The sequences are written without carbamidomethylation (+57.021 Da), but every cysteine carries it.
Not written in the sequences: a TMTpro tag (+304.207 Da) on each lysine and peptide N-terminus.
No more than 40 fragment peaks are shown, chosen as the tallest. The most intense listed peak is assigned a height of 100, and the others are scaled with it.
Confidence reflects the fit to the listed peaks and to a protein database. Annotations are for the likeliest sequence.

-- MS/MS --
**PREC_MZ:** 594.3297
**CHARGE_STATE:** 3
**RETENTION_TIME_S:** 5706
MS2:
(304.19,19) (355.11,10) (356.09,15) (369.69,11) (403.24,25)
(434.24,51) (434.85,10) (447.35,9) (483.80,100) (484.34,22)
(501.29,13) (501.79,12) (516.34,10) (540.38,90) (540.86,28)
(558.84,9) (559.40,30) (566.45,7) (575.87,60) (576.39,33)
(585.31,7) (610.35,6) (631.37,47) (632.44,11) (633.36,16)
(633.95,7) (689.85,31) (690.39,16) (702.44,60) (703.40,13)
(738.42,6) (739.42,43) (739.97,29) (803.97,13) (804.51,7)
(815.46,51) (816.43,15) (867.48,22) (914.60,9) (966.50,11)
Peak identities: {"y2 +ER": 304.19, "y3 +V": 403.24, "y4 +L": 516.34, "y5 +D": 631.37, "y6 +A": 702.44, "y7 +I": 815.46, "y8 +V": 914.60, "b2 +AA": 447.35, "b3 +Y": 610.35, "b4 +Q": 738.42, "b4++": 369.69, "b5 +E": 867.48, "b5++": 434.24, "b6 +V": 966.50, "b6++": 483.80, "b7++ +I": 540.38, "b8++ +A": 575.87, "b9++ +D": 633.36, "b10++ +L": 689.85, "b11++ +V": 739.42, "b12++ +E": 803.97, "y5 13C": 632.44, "y7 13C": 816.43}
Call: AAYQEVIADLVER (prob. 99%)
Modified residues: only the fixed ones
Chemical formula: C73[13C]7H130N18[15N]2O25
Precursor error: -1.1 ppm
Matched intensity: 73%
Protein: Aspartate racemase (KY5_3235c, A0A291Q9U4)
Species: Streptomyces formicae

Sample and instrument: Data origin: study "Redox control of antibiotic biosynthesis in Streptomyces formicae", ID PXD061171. Species: Streptomyces formicae. Experimental condition: material: whole-cell biomass; medium: SFM agar; time: 5 days growth. Digestion enzyme: trypsin. Spectra were recorded on Orbitrap Eclipse using CID fragmentation. Fragment tolerance: 0.5 m/z.